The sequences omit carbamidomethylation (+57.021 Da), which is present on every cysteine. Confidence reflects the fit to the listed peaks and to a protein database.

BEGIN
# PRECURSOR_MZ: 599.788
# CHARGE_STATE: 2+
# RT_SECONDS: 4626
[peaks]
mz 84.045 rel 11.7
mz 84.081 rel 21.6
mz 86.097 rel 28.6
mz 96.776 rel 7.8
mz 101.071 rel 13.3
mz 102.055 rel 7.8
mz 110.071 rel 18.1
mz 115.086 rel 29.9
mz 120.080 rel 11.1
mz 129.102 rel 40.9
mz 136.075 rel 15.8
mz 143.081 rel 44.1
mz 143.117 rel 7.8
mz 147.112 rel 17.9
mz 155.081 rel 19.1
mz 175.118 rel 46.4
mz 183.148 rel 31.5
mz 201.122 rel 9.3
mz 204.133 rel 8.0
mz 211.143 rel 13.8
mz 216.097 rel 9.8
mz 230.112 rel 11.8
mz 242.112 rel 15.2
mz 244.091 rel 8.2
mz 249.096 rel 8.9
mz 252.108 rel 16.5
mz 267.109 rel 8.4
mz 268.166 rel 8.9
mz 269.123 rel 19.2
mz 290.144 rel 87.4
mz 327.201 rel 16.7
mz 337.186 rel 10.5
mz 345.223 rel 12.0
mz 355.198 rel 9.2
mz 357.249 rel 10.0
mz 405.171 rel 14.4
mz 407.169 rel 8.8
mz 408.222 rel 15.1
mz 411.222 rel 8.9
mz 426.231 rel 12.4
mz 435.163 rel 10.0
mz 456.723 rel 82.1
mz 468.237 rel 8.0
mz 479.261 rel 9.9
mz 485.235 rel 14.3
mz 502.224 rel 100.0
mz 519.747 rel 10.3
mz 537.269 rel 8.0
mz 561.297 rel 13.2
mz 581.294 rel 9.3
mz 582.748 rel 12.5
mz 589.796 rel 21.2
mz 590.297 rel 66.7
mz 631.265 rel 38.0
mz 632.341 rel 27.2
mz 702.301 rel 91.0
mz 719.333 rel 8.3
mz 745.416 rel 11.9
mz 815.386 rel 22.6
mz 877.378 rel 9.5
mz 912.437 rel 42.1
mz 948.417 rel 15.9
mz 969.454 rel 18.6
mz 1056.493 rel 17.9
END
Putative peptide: AASGPIAEPN[Deamidated]DR (secure, 99%)
Molecular formula: C49H79N15O20; Calculated monoisotopic mass: 1197.5626 Da; Explained intensity: 62%; Bonds covered: 10 of 11; Measured neutral mass: 1197.561 Da; Order not fixed by the main ion series: none
Ions assigned:
84.045	immonium E-H2O
86.097	immonium L/I
102.055	immonium E
115.086	a2
143.081	b2
155.081	internal GP
175.118	y1
183.148	internal PI-CO
211.143	internal PI
216.097	internal ASG
230.112	b3
242.112	internal SGP
268.166	internal GPI
269.123	b4-H2O
290.144	y2
355.198	internal SGPI
405.171	y3
411.222	internal PIAE
456.723	y8(2+)
479.261	b6-H2O
485.235	y9(2+)
502.224	y4
519.747	y10-H2O(2+)
631.265	y5
702.301	y6
815.386	y7
912.437	y8
969.454	y9
1056.493	y10

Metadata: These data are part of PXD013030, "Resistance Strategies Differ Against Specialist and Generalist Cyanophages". Experimental condition: organism: Synechococcus; treatment: cyanophage infection. The sample was digested using trypsin. MS/MS on Q Exactive, fragmentation by HCD.